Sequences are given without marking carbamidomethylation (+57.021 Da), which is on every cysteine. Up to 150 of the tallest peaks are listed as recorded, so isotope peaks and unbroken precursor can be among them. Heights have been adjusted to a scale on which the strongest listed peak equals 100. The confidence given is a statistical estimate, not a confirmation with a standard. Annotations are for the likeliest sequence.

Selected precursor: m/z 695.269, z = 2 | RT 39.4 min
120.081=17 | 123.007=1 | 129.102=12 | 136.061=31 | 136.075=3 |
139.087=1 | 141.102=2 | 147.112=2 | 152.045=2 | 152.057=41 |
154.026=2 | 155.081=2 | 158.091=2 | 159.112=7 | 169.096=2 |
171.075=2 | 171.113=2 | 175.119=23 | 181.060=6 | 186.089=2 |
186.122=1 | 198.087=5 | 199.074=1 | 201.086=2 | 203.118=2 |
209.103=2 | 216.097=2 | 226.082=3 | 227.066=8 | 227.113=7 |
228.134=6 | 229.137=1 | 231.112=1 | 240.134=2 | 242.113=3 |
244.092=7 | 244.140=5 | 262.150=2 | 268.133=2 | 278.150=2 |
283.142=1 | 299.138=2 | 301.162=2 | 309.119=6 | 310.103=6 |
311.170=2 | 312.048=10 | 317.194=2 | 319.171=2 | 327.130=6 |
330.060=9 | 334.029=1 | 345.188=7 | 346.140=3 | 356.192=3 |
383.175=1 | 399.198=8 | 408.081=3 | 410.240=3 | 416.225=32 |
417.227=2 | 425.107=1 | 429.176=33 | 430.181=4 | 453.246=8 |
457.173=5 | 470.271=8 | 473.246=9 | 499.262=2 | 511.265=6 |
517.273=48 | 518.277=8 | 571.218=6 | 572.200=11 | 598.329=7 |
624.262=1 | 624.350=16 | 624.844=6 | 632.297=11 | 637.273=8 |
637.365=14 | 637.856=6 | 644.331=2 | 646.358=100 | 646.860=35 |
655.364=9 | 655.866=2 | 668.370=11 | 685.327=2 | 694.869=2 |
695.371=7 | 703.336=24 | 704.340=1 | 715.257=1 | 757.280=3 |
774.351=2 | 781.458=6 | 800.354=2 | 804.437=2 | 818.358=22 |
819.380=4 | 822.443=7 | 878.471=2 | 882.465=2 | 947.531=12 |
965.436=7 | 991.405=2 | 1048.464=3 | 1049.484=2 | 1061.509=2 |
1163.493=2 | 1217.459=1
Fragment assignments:
* 175.119 = y1 +R
* 262.150 = y2 +S
* 319.171 = y3 +G
* 416.225 = y4 +P
* 517.273 = y5 +T
* 632.297 = y6 +D
* 703.336 = y7 +A
* 818.358 = y8 +D
* 965.436 = y9 +F
* 244.092 = b2 +QD
* 425.107 = b3 +T[Phospho]
* 158.091 = y1-NH3
* 244.140 = y2-H2O
* 301.162 = y3-H2O
* 399.198 = y4-NH3
* 499.262 = y5-H2O
* 685.327 = y7-H2O
* 800.354 = y8-H2O
* 1048.464 = y10-H3PO4
* 1163.493 = y11-H3PO4
* 226.082 = b2-H2O
* 227.066 = b2-NH3
* 327.130 = b3-H3PO4
* 408.081 = b3-NH3
* 216.097 = a2
* 242.113 = PGS internal
* 120.081 = imm F
* 417.227 = y4 M+1
* 518.277 = y5 M+1
* 704.340 = y7 M+1
Ranking: {"QDT[Phospho]FDADTPGSR": "99%"}
Modifications: phosphorylation on T3
Formula: C53H81N16O26P
Bond coverage: 10 of 11
Protein: Voltage-dependent L-type calcium channel subunit beta-1 (Cacnb1, Q8R3Z5)
Position in protein: 497-508
Observed mass: 1388.523 Da
Residues whose order the peaks leave open: Q1-D2

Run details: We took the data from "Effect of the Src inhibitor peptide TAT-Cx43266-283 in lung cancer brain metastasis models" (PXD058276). The biological material was derived from Mus musculus. Sample details: extract: phosphopeptides (titanium dioxide enrichment). Digestion of the proteins employed trypsin. Instrument = Q Exactive.